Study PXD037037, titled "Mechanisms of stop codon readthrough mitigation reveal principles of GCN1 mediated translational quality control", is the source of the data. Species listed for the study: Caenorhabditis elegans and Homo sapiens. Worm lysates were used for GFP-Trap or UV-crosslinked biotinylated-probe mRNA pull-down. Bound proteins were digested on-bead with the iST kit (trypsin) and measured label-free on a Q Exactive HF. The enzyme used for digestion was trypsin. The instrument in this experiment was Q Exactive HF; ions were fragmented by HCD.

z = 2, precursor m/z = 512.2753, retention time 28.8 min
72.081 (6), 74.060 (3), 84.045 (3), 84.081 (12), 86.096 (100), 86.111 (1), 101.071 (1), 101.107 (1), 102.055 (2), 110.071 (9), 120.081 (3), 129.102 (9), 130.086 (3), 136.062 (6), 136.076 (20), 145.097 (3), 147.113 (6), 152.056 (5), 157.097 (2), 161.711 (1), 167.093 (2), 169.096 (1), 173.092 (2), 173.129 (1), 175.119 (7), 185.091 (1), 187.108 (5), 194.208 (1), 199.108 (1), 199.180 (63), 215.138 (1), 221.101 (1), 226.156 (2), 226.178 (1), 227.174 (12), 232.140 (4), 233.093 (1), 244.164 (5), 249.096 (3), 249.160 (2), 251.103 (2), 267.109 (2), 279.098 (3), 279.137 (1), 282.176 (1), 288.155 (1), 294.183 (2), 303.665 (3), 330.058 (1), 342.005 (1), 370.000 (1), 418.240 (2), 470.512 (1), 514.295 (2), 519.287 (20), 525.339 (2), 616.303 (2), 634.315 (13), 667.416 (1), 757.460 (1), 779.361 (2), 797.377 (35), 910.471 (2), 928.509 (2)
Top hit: LIYDTK[+58.0055]GR
Confidence in the match: 0.75
Competing matches: another sequence or form, probability 0.25
Identified fragments: Imm-T (74.060), Imm-L/I (86.096), Imm-Y (136.076), y1 (175.119), a2 (199.180), b2 (227.174), y2 (232.140), internal YD-28 (251.103), internal YD (279.098), internal TK[+58.0055] (288.155), y3 (418.240), y4 (519.287), y5-18 (616.303), y5 (634.315), y6-18 (779.361), y6 (797.377)